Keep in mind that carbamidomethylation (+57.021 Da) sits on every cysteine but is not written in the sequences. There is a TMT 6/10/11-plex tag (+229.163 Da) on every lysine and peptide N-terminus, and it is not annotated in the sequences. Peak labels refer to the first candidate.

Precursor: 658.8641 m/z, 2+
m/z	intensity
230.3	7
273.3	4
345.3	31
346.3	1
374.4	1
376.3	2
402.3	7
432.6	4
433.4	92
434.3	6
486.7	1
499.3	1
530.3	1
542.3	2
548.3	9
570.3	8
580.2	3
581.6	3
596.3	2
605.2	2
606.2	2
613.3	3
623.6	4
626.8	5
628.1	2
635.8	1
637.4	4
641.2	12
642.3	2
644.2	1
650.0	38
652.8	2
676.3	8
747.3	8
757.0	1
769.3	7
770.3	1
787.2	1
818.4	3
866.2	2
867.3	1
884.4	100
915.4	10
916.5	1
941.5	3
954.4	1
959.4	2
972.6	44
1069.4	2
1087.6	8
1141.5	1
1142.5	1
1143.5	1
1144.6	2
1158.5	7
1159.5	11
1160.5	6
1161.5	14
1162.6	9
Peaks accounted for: 345.3 (b1); 376.3 (y1); 402.3 (b2); 433.4 (y2); 434.3 (y2 isotope); 542.3 (a4); 548.3 (y3); 570.3 (b4); 613.3 (a5); 641.2 (b5); 642.3 (b5 isotope); 650.0 (prec-18^2+); 676.3 (y4); 747.3 (y5); 769.3 (b6); 770.3 (b6 isotope); 818.4 (y6); 884.4 (b7); 915.4 (y7); 916.5 (y7 isotope); 941.5 (b8); 972.6 (y8)
Putative peptide: DGPAAQDGK
Probability correct: 0.99
Molecular formula: C50[13C]8H95N13[15N]2O19
Mass error: -0.1 ppm
Share of listed intensity explained: 77%
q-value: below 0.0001
Neutral mass: 1315.714 Da

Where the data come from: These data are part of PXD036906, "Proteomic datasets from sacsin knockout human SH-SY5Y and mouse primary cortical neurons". Sample from Mus musculus. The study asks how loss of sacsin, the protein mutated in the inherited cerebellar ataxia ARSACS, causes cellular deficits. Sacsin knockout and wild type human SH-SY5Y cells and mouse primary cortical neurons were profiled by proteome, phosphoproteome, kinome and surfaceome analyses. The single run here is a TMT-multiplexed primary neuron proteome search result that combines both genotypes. Protease: trypsin. Spectra were acquired by CID fragmentation. MS2 resolution: low (0.5 m/z tolerance).